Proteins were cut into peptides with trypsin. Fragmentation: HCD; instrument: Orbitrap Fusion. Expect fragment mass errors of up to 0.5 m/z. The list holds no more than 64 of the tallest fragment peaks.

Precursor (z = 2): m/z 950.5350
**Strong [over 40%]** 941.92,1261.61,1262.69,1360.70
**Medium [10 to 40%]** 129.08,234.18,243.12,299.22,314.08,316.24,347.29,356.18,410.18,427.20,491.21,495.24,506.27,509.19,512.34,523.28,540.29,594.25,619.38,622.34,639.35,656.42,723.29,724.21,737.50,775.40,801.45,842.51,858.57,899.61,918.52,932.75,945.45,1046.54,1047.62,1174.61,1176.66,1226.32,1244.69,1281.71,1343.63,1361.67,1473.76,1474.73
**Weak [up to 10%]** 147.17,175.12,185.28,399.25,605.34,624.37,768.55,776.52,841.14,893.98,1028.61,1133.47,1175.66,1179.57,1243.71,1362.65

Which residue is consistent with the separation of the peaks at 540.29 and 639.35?
The spacing comes out at 99.06. That corresponds to valine (V), residue mass 99.07.

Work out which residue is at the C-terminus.
Residue: lysine (K).

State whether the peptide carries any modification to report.
No modification to report.

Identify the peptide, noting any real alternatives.
- LANQLVSQTGLRQGSLSK (confidence 0.99)

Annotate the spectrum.
y12 (1261.61) | y13 (1360.70) | p-H2O^2 (941.92) | y12 M+1 (1262.69) | b4 (427.20) | b5 (540.29) | y9 (945.45) | y16^2 (858.57) | y10 (1046.54) | y13 M+1 (1361.67) | y11 (1174.61) | y15^2 (801.45) | y14 (1473.76) | y2 (234.18) | a5 (512.34) | b12 (1281.71) | b6 (639.35) | y7 (775.40) | b3 (299.22) | b5-NH3 (523.28) | y14 M+1 (1474.73) | y1-H2O (129.08) | b4-NH3 (410.18) | y10 M+1 (1047.62) | y14^2 (737.50) | y6 (619.38) | b6-NH3 (622.34) | y3 (347.29) | y5 (491.21) | y7 M+1 (776.52) | y17^2 (893.98) | y1 (147.17) | a4 (399.25) | y11 M+1 (1175.66)